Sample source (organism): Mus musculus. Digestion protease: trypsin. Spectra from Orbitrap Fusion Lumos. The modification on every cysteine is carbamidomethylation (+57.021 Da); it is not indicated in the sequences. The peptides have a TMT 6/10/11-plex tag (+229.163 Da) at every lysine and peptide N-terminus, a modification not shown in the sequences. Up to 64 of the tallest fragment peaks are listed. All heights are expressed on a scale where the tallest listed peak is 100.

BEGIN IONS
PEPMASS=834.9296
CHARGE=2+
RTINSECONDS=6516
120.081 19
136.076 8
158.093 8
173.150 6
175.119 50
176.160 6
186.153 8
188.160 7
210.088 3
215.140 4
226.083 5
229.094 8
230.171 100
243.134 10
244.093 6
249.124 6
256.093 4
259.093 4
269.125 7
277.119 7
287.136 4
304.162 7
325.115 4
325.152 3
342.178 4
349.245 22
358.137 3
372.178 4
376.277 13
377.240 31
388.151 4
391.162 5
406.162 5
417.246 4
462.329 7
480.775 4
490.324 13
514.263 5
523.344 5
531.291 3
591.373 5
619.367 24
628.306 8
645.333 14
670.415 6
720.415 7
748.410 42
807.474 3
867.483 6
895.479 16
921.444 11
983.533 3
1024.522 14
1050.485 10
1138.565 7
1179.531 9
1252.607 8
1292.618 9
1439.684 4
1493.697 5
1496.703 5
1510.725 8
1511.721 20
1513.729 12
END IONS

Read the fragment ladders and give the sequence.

The precursor ion (m/z 834.9296, charge 2+) has a neutral mass of 1667.845 Da.

y ladder, starting at 19.018 for water plus a proton, read from the C-terminus:
y1 175.119: +156.101 = R
y2 304.162: +129.043 = E
y3 417.246: +113.084 = L/I
y4 531.291: +114.045 = N
y5 645.333: +114.042 = N
y7 921.444: +276.111 = a gap consistent with E + F
y8 1050.485: +129.041 = E
y9 1179.531: +129.046 = E
y10 1292.618: +113.087 = L/I
Between the last y ion and the whole peptide (MH+): 376.23 = F with the terminal +229.16

b series read N-terminus first; origin at a proton (1.007):
b1 377.240: +376.233 = F with the terminal +229.16
b2 490.324: +113.084 = L/I
b3 619.367: +129.043 = E
b4 748.410: +129.043 = E
b5 895.479: +147.069 = F
b6 1024.522: +129.043 = E
b7 1138.565: +114.043 = N
b8 1252.607: +114.042 = N
MH+ less water exceeds the last b ion by 398.23, corresponding to an open gap

The match is FLEEFENNLER (calculated mass 1667.836 Da). The ladders do not distinguish L from I.

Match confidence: very high
Peak identities:
175.119,y1
304.162,y2
417.246,y3
531.291,y4
645.333,y5
921.444,y7
1050.485,y8
1179.531,y9
1292.618,y10
377.240,b1
490.324,b2
619.367,b3
748.410,b4
895.479,b5
1024.522,b6
1138.565,b7
1252.607,b8
158.093,y1-NH3
287.136,y2-NH3
514.263,y4-NH3
628.306,y5-NH3
349.245,a1
462.329,a2
591.373,a3
720.415,a4
867.483,a5
215.140,int. LE-CO
226.083,int. EN-H2O
229.094,int. NN
243.134,int. LE
244.093,int. EN
249.124,int. EF-CO
259.093,int. EE
277.119,int. EF
342.178,int. NNL
358.137,int. ENN
372.178,int. LEE
388.151,int. EEF-H2O
391.162,int. FEN
406.162,int. EEF
120.081,F immonium
230.171,cleaved tag